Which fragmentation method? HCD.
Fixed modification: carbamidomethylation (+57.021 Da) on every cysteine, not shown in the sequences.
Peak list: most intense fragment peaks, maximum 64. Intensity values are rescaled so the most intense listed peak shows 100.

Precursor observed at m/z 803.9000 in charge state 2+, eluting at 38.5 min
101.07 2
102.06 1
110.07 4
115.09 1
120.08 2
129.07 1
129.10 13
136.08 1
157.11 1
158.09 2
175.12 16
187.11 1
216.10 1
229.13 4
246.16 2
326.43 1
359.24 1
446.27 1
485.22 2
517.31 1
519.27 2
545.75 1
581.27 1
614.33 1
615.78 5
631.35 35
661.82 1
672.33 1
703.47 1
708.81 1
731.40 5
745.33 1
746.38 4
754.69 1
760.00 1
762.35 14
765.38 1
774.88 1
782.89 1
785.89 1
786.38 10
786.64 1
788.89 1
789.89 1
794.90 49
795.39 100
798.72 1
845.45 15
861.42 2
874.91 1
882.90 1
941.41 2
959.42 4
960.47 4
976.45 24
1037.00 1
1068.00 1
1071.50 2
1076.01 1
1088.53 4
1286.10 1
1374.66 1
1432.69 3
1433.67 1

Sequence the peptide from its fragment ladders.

Precursor m/z = 803.9000, charge = 2+, neutral mass = 1605.785 Da.

From a start of water plus a proton (19.018), the y ions read from the C-terminal end:
y1 175.12: +156.10 = R
y2 246.16: +71.04 = A
y3 359.24: +113.08 = L/I
y4 446.27: +87.03 = S
y5 517.31: +71.04 = A
y6 631.35: +114.04 = N
y7 746.38: +115.03 = D
y8 845.45: +99.07 = V
y9 960.47: +115.02 = D
y10 1088.53: +128.06 = Q
From the last y ion to the whole peptide (MH+): 518.26 = a stretch that the mass alone does not identify

b-ion series, N-terminus onward, starting at 1.007 (a proton):
b2 216.10: +215.09 = a gap that may be N + T, or Q + S (this step gives no order)
b4 519.27: +303.17 = a gap that may be F + R (this step gives no order)
b6 762.35: +243.08 = a gap that may be D + Q, or E + N (this step gives no order)
b7 861.42: +99.07 = V
b8 976.45: +115.03 = D
b? 1432.69: +456.24 = a stretch that the mass alone does not identify
Step from the final b ion to the whole peptide (MH+ - H2O): 156.09 = R

From these steps alone: <gap 215.09><gap 303.17>QDVDNASLAR. L stands for leucine or isoleucine, which have the same mass.

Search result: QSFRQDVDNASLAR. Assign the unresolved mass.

215.09 Da is QS, whose residues add up to 215.091.
303.17 Da is FR, whose residues add up to 303.170.
The peptide's calculated mass is 1605.786 Da.

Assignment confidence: firm
Marked peaks:
prec-NH3^2	795.39
prec-H2O^2	794.90
y6	631.35
b8	976.45
y1	175.12
y8	845.45
b6	762.35
b11-H2O^2	615.78
y10	1088.53
b8-NH3	959.42
y2-NH3	229.13
y9	960.47
y7	746.38
b13	1432.69
b7	861.42
b4	519.27
a1	101.07
Imm-F	120.08
y10-NH3	1071.50
y2	246.16
y1-NH3	158.09
b2	216.10
b10^2	581.27
b9^2	545.75
y5	517.31
y1-H2O	157.11
y3	359.24
b6-NH3	745.33
y4	446.27
b12-H2O^2	672.33
y6-NH3	614.33